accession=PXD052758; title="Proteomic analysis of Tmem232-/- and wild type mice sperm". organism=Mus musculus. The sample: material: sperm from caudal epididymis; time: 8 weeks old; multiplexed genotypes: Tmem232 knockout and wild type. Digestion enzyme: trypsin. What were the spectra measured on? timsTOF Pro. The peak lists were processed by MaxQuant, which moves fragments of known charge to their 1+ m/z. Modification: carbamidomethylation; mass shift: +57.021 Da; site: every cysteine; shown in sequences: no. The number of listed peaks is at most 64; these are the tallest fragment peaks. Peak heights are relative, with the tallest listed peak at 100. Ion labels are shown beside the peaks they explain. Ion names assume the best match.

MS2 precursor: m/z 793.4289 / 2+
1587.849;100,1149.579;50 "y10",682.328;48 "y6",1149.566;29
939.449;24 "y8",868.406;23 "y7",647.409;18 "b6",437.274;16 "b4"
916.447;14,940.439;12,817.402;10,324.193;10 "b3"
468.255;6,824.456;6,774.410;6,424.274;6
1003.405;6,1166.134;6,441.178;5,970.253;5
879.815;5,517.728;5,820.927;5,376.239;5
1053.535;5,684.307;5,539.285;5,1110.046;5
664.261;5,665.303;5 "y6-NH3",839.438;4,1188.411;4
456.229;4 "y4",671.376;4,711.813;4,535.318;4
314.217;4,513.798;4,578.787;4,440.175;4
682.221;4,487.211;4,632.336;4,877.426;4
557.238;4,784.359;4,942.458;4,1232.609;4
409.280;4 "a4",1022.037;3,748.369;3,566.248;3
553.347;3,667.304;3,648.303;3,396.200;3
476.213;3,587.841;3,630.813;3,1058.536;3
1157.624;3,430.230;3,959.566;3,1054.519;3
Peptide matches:
* (pyro)-QVLLPIAWPEHSGR (confidence 0.90)
PTMs: cyclisation to pyroglutamate on the N-terminus
Chemical formula: C74H112N20O19
Precursor mass error: +1.3 ppm
Matched intensity: 35%
Bond coverage: 6 of 13
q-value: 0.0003
Species: Mus musculus
Stretches of unproven order: Q1-L3, P5-I6, P9-E10, H11-R14